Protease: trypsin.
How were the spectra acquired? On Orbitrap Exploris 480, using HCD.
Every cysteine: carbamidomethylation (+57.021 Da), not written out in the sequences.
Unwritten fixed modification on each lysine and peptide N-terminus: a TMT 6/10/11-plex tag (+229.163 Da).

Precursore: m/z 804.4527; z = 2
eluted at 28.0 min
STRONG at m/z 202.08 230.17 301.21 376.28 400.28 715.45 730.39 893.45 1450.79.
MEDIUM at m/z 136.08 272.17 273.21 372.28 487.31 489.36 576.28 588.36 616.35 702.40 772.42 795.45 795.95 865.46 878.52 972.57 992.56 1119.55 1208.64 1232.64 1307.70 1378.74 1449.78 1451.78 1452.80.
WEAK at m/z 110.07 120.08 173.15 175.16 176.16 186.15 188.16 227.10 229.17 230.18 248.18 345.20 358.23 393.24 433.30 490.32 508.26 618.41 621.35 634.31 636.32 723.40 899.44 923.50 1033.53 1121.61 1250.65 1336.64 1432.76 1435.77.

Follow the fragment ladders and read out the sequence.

Precursor: m/z 804.4527; charge: 2+; neutral mass: 1606.891 Da.

Starting from water plus a proton (19.018), the y series reads from the C-terminus:
y1 376.28: +357.26 = K(+229.16)
y2 489.36: +113.08 = L/I
y3 618.41: +129.05 = E
y4 715.45: +97.04 = P
y5 878.52: +163.07 = Y
y6 992.56: +114.04 = N
y7 1121.61: +129.05 = E
y8 1208.64: +87.03 = S
y9 1307.70: +99.06 = V
Remainder from the last y ion to MH+: 300.20 = A with the terminal +229.16

b ions in order from the N-terminus, measured from a proton (1.007):
b1 301.21: +300.20 = A with the terminal +229.16
b2 400.28: +99.07 = V
b3 487.31: +87.03 = S
b4 616.35: +129.04 = E
b5 730.39: +114.04 = N
b6 893.45: +163.06 = Y
b8 1119.55: +226.10 = maybe E + P; order not shown
b9 1232.64: +113.09 = L/I
Delta mass, final b ion to full peptide (MH+ minus water): 357.25 = K(+229.16)

Calculated mass 1606.897 Da; matched peptide AVSENYPELK. The steps do not tell L from I, so the letters chosen there are not shown by the ladders.

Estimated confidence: very high, 99%
Ion assignments: 715.45 y4, 230.17 whole tag, 376.28 y1, 730.39 b5, 301.21 b1, 893.45 b6, 400.28 b2, 489.36 y2, 616.35 b4, 1208.64 y8, 273.21 a1, 865.46 a6, 878.52 y5, 795.95 p-H2O++ 13C, 487.31 b3, 992.56 y6, 1119.55 b8, 795.45 p-H2O++, 372.28 a2, 1232.64 b9, 1307.70 y9, 702.40 a5, 588.36 a4, 136.08 imm(Y), 1121.61 y7, 618.41 y3, 227.10 int(PE)